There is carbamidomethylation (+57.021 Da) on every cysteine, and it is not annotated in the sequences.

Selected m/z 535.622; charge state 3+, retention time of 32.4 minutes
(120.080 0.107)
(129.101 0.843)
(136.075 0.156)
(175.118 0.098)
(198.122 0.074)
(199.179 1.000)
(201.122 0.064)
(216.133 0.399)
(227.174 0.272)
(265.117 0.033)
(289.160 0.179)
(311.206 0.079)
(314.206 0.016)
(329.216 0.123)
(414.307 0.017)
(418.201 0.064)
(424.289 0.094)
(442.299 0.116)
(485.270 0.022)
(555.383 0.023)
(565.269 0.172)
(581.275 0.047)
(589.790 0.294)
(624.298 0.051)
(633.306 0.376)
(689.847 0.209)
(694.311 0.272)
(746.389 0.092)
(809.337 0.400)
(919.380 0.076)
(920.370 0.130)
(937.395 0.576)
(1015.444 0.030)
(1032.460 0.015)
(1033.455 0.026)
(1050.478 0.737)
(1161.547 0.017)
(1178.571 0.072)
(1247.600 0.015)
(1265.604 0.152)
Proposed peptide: LLISKLQDEFENR (confidence 0.99)
Mods: none
Backbone bonds with an ion: 12 of 12
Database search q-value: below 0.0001
From protein: Eukaryotic translation initiation factor 4 gamma 2 (EIF4G2, P78344)
Order taken from the database: none
Fragment annotation: [(175.118, "y1"), (289.160, "y2"), (418.201, "y3"), (565.269, "y4"), (694.311, "y5"), (809.337, "y6"), (937.395, "y7"), (1050.478, "y8"), (1178.571, "y9"), (589.790, "y9++"), (1265.604, "y10"), (633.306, "y10++"), (689.847, "y11++"), (746.389, "y12++"), (227.174, "b2"), (555.383, "b5"), (919.380, "y7-H2O"), (920.370, "y7-NH3"), (1032.460, "y8-H2O"), (1033.455, "y8-NH3"), (1161.547, "y9-NH3"), (581.275, "y9-NH3++"), (1247.600, "y10-H2O"), (624.298, "y10-H2O++"), (199.179, "a2"), (198.122, "int. SK-H2O"), (201.122, "int. IS"), (216.133, "int. SK"), (311.206, "int. ISK-H2O"), (314.206, "int. LIS"), (329.216, "int. ISK"), (442.299, "int. LISK"), (485.270, "int. KLQD"), (120.080, "imm(F)")]

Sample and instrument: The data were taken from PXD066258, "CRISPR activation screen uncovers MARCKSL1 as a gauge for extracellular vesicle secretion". Species of origin: Homo sapiens. TurboID streptavidin pull-down gel bands; reduction, alkylation, in-gel trypsin digestion. The protein sample was treated with trypsin for digestion. MS/MS fragmentation: HCD.